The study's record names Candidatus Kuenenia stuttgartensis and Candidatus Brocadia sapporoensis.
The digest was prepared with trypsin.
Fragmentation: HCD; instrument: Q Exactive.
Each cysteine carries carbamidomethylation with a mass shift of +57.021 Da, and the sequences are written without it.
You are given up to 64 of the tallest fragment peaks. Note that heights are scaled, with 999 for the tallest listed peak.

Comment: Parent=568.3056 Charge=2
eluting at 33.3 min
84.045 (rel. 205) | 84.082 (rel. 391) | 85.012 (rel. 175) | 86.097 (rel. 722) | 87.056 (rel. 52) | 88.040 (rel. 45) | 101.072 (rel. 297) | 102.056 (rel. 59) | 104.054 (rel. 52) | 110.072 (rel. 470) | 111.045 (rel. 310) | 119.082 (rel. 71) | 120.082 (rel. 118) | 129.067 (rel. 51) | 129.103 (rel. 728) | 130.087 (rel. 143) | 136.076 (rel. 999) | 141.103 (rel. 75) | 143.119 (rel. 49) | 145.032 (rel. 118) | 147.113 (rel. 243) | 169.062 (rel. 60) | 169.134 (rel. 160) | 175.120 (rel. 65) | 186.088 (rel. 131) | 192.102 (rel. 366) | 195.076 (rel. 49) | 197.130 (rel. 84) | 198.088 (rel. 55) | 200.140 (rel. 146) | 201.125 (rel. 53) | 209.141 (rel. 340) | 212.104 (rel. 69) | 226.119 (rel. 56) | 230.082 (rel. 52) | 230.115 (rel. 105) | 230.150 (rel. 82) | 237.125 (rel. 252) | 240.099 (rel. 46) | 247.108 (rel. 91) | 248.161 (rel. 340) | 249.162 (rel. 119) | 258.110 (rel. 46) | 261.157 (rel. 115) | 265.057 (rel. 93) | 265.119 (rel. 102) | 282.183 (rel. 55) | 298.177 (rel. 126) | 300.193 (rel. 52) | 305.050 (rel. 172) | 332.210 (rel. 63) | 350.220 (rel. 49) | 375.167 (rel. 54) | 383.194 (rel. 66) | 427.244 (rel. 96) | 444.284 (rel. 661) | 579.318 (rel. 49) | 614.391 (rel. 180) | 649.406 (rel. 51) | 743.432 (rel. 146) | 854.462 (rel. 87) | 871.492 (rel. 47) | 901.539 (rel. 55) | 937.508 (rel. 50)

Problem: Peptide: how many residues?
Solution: 10 residues long.

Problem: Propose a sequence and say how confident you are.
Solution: YTQEGLPVTK [99%]

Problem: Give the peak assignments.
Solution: 147.11 y1 | 248.16 y2 | 444.28 y4 | 614.39 y6 | 743.43 y7 | 871.49 y8 | 265.12 b2 | 129.10 y1-H2O | 130.09 y1-NH3 | 230.15 y2-H2O | 854.46 y8-NH3 | 427.24 y8-H2O++ | 247.11 b2-H2O | 375.17 b3-H2O | 237.13 a2 | 169.13 int PV-CO | 197.13 int PV | 201.13 int VT | 212.10 int TQ-H2O | 230.12 int TQ | 240.10 int QE-H2O | 258.11 int QE | 298.18 int PVT | 84.05 immonium E-H2O | 84.08 immonium K-NH3 | 86.10 immonium L/I | 101.07 immonium Q | 102.06 immonium E | 136.08 immonium Y

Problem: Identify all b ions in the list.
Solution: b2.

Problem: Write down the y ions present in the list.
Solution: y1, y2, y4, y6, y7 and y8.

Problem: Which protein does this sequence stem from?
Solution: siroheme decarboxylase (nirH/nirL, Q1PXI1, Kuenenia stuttgartiensis), residues 15 to 24.

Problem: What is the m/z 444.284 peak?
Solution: mz=444.284; ion=y4; description=the last 4 residues (PVTK), charge 1+